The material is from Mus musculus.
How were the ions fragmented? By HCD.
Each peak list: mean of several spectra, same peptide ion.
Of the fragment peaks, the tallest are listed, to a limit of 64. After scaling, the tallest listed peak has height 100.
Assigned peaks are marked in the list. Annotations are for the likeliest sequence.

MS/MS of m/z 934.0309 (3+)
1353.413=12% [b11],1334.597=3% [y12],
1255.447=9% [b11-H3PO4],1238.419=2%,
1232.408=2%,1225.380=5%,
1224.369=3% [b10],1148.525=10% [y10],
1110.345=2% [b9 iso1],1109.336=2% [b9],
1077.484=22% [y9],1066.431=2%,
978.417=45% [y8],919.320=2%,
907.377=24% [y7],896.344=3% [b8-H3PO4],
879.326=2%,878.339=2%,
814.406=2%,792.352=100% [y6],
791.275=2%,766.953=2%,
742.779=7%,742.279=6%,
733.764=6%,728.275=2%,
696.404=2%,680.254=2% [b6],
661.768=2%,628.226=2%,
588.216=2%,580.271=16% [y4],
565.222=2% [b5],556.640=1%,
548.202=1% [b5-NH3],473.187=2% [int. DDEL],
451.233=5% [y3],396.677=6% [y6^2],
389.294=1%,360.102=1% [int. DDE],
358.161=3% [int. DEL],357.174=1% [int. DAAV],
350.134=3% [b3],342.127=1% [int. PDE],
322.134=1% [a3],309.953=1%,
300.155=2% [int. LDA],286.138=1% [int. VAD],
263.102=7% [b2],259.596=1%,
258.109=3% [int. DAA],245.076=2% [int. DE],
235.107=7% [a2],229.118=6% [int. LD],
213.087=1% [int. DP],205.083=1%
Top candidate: DFSSQDS[Phospho]FDDELDAAVADPDEFER, probability 0.95
Modified residues: phosphorylation on S7 | Calculated mass: 2799.0709 Da | Share of listed intensity explained: 85% | Backbone bonds with an ion: 15 of 23 | Residues whose order the peaks leave open: D1-F2, S4-Q5, S7-D9, D13-A14, P19-D20, F22-R24